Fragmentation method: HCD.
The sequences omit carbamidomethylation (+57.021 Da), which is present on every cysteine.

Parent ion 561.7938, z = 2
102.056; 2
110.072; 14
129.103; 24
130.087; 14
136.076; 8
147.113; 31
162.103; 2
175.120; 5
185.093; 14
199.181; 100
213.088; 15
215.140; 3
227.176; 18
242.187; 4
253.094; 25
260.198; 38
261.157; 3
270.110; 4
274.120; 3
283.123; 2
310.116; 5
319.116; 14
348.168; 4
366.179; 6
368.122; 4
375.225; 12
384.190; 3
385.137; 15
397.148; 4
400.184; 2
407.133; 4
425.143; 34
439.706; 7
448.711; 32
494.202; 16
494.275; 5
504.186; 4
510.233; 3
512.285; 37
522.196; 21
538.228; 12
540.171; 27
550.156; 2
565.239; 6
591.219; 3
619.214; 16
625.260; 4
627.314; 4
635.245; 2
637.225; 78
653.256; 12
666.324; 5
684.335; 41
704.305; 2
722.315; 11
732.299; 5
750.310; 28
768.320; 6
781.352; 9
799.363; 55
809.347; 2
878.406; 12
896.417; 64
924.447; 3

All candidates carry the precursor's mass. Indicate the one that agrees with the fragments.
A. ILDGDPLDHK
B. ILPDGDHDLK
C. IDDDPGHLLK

(B)
b and y ions that find a matching peak: 5 for A, 11 for B and 3 for C.

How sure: 0.99
Annotated peaks: 199.181 = a2, 637.225 = internal-PDGDHD, 896.417 = y8, 799.363 = y7, 684.335 = y6, 260.198 = y2, 512.285 = y4, 425.143 = internal-DGDH, 448.711 = y8 2+, 147.113 = y1, 253.094 = internal-DH, 129.103 = y1-H2O, 522.196 = internal-PDGDH, 227.176 = b2, 385.137 = internal-PDGD, 213.088 = internal-PD, 185.093 = internal-PD-CO, 110.072 = Imm-H, 130.087 = y1-NH3, 878.406 = y8-H2O, 375.225 = y3, 781.352 = y7-H2O, 439.706 = y8-H2O 2+, 366.179 = internal-HDL, 666.324 = y6-H2O, 310.116 = internal-GDH, 494.275 = y4-H2O, 242.187 = y2-H2O, 368.122 = internal-DHD, 627.314 = y5, 270.110 = internal-PDG, 400.184 = y7 2+